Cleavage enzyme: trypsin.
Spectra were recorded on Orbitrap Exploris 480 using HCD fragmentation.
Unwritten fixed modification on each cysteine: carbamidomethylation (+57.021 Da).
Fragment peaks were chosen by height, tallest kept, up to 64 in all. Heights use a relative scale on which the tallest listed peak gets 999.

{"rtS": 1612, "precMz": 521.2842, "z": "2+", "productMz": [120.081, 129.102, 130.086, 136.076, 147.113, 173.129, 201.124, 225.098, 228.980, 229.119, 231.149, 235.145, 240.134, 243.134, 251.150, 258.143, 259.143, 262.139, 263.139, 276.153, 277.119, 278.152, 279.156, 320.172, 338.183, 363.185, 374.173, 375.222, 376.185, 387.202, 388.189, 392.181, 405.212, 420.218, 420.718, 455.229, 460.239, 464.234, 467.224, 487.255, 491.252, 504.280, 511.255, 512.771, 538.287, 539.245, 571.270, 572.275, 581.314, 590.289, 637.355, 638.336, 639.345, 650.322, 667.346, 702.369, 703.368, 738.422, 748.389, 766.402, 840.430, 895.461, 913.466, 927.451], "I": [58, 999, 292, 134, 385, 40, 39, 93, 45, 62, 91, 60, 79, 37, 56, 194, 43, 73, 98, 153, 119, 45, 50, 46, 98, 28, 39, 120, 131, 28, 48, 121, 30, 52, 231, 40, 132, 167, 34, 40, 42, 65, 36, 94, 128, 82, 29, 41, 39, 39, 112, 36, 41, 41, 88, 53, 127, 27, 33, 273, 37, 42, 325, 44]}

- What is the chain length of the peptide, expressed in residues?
  Number of residues: 8.

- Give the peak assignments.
  147.11 -> y1, 276.15 -> y2, 375.22 -> y3, 538.29 -> y4, 637.36 -> y5, 913.47 -> y7, 405.21 -> b3, 504.28 -> b4, 667.35 -> b5, 766.40 -> b6, 895.46 -> b7, 129.10 -> y1-H2O, 130.09 -> y1-NH3, 258.14 -> y2-H2O, 259.14 -> b2-NH3, 387.20 -> b3-H2O, 388.19 -> b3-NH3, 487.26 -> b4-NH3, 650.32 -> b5-NH3, 639.35 -> a5, 738.42 -> a6, 512.77 -> parent-NH3^2, 201.12 -> int EV-CO, 229.12 -> int EV, 235.15 -> int VY-CO, 263.14 -> int VY, 277.12 -> int FE, 374.17 -> int EVY-H2O, 376.19 -> int FEV, 392.18 -> int EVY, 491.25 -> int EVYV, 120.08 -> imm. F, 136.08 -> imm. Y

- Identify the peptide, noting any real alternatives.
  KFEVYVEK - near certain, 99%

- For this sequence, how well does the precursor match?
  That is an error of -0.4 ppm, since the calculated m/z is 521.2844.

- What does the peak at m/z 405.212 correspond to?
  Ion b3 is the peak at m/z 405.212: the first 3 residues (KFE), charge 1+.